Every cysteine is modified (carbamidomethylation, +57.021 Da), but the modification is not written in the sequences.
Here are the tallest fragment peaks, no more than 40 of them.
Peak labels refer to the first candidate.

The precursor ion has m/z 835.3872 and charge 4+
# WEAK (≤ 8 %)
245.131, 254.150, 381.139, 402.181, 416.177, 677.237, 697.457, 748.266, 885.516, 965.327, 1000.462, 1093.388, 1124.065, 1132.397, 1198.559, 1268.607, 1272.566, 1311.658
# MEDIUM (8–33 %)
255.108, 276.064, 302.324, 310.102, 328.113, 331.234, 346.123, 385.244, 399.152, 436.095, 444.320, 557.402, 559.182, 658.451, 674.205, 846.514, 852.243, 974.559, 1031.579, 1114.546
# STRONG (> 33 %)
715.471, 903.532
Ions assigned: internal-CD 276.064 | b3-18 328.113 | y3 331.234 | b3 346.123 | internal-GTLL 385.244 | b4-18 399.152 | internal-CLQ 402.181 | internal-CDC 436.095 | y4 444.320 | y5 557.402 | b5-18 559.182 | y6 658.451 | b6-18 674.205 | y7-18 697.457 | y7 715.471 | y8 846.514 | b7 852.243 | y9-18 885.516 | y9 903.532 | b8 965.327 | y10 974.559 | y11 1031.579 | b9 1093.388 | b10-18 1132.397
Best candidate: ESEACDCLQGFQICHSLGGGTGAGMGTLLIAK
Confidence in the match: very likely, 90%
Modified residues: only the fixed ones; Molecular formula: C138H224N40O48S4; Precursor mass error: -0.1 ppm; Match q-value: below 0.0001; Measured neutral mass: 3337.520 Da; Residues the ladder does not order: E1-E3, A4-C7, G10-T21, I30-K32

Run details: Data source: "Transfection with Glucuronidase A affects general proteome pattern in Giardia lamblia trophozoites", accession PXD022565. The sample originates from Giardia duodenalis assemblage B. The peptides come from proteins digested with trypsin. The mass spectrometer used was Q Exactive HF, with HCD as the fragmentation method.